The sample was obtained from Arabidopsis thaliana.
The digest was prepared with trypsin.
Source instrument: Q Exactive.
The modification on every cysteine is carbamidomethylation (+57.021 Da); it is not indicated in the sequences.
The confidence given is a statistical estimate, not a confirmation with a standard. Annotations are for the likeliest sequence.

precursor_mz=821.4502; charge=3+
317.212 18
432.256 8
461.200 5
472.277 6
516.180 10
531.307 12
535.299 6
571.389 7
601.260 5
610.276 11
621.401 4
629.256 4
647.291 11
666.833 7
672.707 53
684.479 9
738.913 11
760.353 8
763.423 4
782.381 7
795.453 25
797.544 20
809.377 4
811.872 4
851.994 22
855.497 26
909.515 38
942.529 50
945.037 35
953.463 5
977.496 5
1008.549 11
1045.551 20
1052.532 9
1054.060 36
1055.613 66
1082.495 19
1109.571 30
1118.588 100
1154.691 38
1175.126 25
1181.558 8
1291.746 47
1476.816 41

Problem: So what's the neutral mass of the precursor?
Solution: Neutral mass = 3 × (m/z − 1.00728) = 2461.329 Da.

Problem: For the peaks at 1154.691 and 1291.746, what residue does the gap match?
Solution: Here the gap is 137.055, a match for histidine (H) with its residue mass of 137.059.

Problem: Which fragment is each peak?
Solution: 317.212 [y3 +GLK] | 531.307 [y5 +VD] | 855.497 [y9] | 942.529 [y10 +S] | 1055.613 [y11 +I] | 1154.691 [y12 +V] | 1291.746 [y13 +H] | 1476.816 [y15 +NA] | 738.913 [y15(2+)] | 795.453 [y16(2+) +I] | 851.994 [y17(2+) +I] | 909.515 [y18(2+) +D] | 945.037 [y19(2+) +A] | 1054.060 [y20(2+) +W[Dioxidation]] | 1118.588 [y21(2+) +E] | 1175.126 [y22(2+) +L] | 760.353 [b6] | 1045.551 [y20-NH3(2+)] | 1109.571 [y21-H2O(2+)]

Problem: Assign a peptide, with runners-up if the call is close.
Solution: ILEW[Dioxidation]ADIINAHVISGPGIVDGLK
Est. probability: 90%
Other possibilities: none close

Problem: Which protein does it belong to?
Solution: Uridine 5'-monophosphate synthase (PYRE-F, Q42586), residues 324 to 346; it is shared, with other genes numbering 2.

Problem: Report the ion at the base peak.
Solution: m/z 1118.588 corresponds to y21(2+), i.e. the last 21 residues (EWADIINAHVISGPGIVDGLK), charge 2+.

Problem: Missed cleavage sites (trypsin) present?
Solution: None.

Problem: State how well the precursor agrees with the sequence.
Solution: Error in ppm: +2.9 (calculated m/z 821.4478).